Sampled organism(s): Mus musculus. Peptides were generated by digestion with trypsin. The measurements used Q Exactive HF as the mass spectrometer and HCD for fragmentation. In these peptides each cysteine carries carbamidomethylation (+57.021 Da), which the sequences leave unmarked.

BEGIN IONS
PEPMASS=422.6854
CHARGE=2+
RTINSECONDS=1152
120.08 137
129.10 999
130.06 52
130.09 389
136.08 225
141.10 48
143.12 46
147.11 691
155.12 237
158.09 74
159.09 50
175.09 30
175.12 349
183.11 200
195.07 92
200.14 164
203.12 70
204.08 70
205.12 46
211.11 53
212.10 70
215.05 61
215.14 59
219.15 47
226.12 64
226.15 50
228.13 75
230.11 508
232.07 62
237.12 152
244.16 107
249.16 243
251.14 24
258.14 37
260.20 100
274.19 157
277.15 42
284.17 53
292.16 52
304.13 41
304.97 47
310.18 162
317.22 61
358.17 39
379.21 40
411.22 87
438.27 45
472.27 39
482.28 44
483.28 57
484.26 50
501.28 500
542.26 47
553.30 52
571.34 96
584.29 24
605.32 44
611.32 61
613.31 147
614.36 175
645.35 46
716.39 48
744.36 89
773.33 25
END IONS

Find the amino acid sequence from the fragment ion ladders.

Precursor m/z 422.6854 at 2+ works out to 843.356 Da neutral mass.

y series from the C-terminal end, starting value H2O + H+ (19.018):
y1 147.11: +128.09 = K
y2 310.18: +163.07 = Y
y3 411.22: +101.04 = T
y4 542.26: +131.04 = M
y5 613.31: +71.05 = A
y6 773.33: +160.02 = C(+57.02)
The last y ion falls 71.03 short of MH+, which corresponds to A

The peptide in the match is ACAMTYK, at 843.362 Da by calculation.

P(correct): 0.99
What each peak is: 129.10 y1-H2O | 147.11 y1 | 130.09 y1-NH3 | 136.08 immonium Y | 310.18 y2 | 613.31 y5 | 411.22 y3 | 204.08 a2 | 232.07 b2 | 292.16 y2-H2O | 542.26 y4 | 304.13 internal-AMT | 773.33 y6